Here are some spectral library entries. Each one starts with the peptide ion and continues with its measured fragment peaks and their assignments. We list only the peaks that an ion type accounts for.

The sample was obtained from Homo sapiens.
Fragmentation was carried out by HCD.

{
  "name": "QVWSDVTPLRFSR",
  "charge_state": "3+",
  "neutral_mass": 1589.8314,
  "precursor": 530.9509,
  "masses": [112.087, 120.081, 159.092, 173.129, 175.119, 183.113, 200.139, 201.123, 210.124, 211.107, 228.134, 246.124, 274.118, 379.718, 388.236, 389.144, 397.188, 409.221, 438.756, 479.284, 488.290, 524.948, 545.804, 580.315, 589.320, 673.356, 682.359, 731.893, 758.430, 775.463, 859.479, 1073.572, 1160.609],
  "heights": [0.04, 0.40, 0.87, 0.11, 0.16, 0.46, 0.46, 0.08, 0.22, 0.05, 0.09, 0.04, 0.03, 0.10, 0.11, 0.05, 0.05, 0.04, 0.12, 0.05, 0.64, 0.21, 0.30, 0.06, 0.77, 0.07, 1.00, 0.06, 0.20, 0.04, 0.07, 0.03, 0.04],
  "ion": ["immonium R-NH3", "immonium F", "immonium W", "int. VT-CO", "y1", "int. VT-H2O", "a2", "int. VT", "b2-H2O", "b2-NH3", "b2", "int. WS-CO", "int. WS", "y6-NH3^2", "y6^2", "int. WSD", "b3-NH3", "y3", "y7^2", "y8-H2O^2", "y8^2", "p-H2O^3", "y9^2", "y10-H2O^2", "y10^2", "y11-H2O^2", "y11^2", "y12^2", "y6-NH3", "y6", "y7-NH3", "y9-NH3", "y10-NH3"]
}
How sure: very high

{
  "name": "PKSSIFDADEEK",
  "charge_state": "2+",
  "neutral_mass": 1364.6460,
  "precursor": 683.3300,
  "masses": [120.081, 129.102, 130.086, 147.113, 226.155, 258.144, 276.156, 313.187, 387.187, 405.199, 449.167, 485.310, 513.303, 520.226, 591.265, 634.805, 674.325, 706.287, 775.397, 853.357, 961.463, 966.438, 1053.478, 1090.500, 1122.498, 1140.507, 1219.538],
  "heights": [0.08, 0.75, 0.03, 0.12, 0.51, 0.10, 0.09, 0.07, 0.07, 0.08, 0.03, 0.07, 0.08, 0.09, 0.23, 0.21, 0.13, 0.10, 0.04, 0.33, 0.07, 0.08, 0.16, 0.08, 0.10, 1.00, 0.02],
  "ion": ["immonium F", "y1-H2O", "y1-NH3", "y1", "b2", "y2-H2O", "y2", "b3", "y3-H2O", "y3", "int. FDAD", "a5", "b5", "y4", "y5", "y11^2", "p-H2O^2", "y6", "b7", "y7", "b9", "y8", "y9", "b10", "y10-H2O", "y10", "b11"]
}
How sure: very high

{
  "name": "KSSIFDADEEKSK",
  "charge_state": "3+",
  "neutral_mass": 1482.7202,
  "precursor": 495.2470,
  "masses": [120.081, 129.102, 130.087, 147.113, 159.076, 173.129, 187.072, 198.125, 201.124, 216.135, 234.145, 245.077, 263.103, 301.660, 362.240, 368.181, 398.242, 399.224, 403.697, 416.250, 461.212, 473.272, 489.574, 491.284, 534.749, 563.323, 602.318, 620.325, 634.806, 661.318, 669.316, 678.340, 717.345, 735.351, 749.385, 806.391, 864.414, 903.412, 921.417, 1068.483],
  "heights": [0.85, 1.00, 0.06, 0.14, 0.10, 0.15, 0.12, 0.06, 0.12, 0.15, 0.26, 0.11, 0.25, 0.28, 0.22, 0.18, 0.11, 0.06, 0.39, 0.47, 0.06, 0.14, 0.44, 0.30, 0.23, 0.10, 0.21, 0.54, 0.13, 0.24, 0.14, 0.86, 0.13, 0.60, 0.12, 0.37, 0.17, 0.11, 0.42, 0.43],
  "ion": ["immonium F", "y1-H2O", "y1-NH3", "y1", "int. DA-CO", "int. SI-CO", "int. DA", "b2-H2O", "int. SI", "b2", "y2", "int. DE", "int. FD", "y5-H2O^2", "y3", "y6^2", "b4-H2O", "b4-NH3", "y7^2", "b4", "y8^2", "y4-H2O", "p-NH3^3", "y4", "y9^2", "b5", "y5-H2O", "y5", "y11^2", "b6-NH3", "b12^2", "b6", "y6-H2O", "y6", "b7", "y7", "b8", "y8-H2O", "y8", "y9"]
}
How sure: very high

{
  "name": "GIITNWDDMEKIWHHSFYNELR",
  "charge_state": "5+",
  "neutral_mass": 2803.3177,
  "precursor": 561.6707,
  "masses": [110.071, 120.081, 136.075, 143.118, 159.091, 171.112, 175.119, 187.143, 215.139, 216.098, 284.196, 288.202, 531.287, 533.257, 601.789, 668.976, 694.352, 694.824, 707.325, 751.367, 769.355, 769.688, 807.367, 841.050, 879.937, 928.449, 1060.488, 1065.502],
  "heights": [0.12, 0.06, 0.17, 1.00, 0.27, 0.31, 0.09, 0.15, 0.10, 0.11, 0.05, 0.25, 0.15, 0.09, 0.12, 0.15, 0.05, 0.15, 0.20, 0.19, 0.06, 0.14, 0.09, 0.19, 0.10, 0.19, 0.12, 0.10],
  "ion": ["immonium H", "immonium F", "immonium Y", "a2", "immonium W", "b2", "y1", "int. IT-CO", "int. IT", "int. TN", "b3", "y2", "y4", "y8^2", "y9^2", "y15^3", "y5", "y10^2", "y16^3", "y11^2", "y17^3", "y17^3 isotope", "y18^3", "y19^3", "y13^2", "y7", "y16^2", "y8"]
}
How sure: very high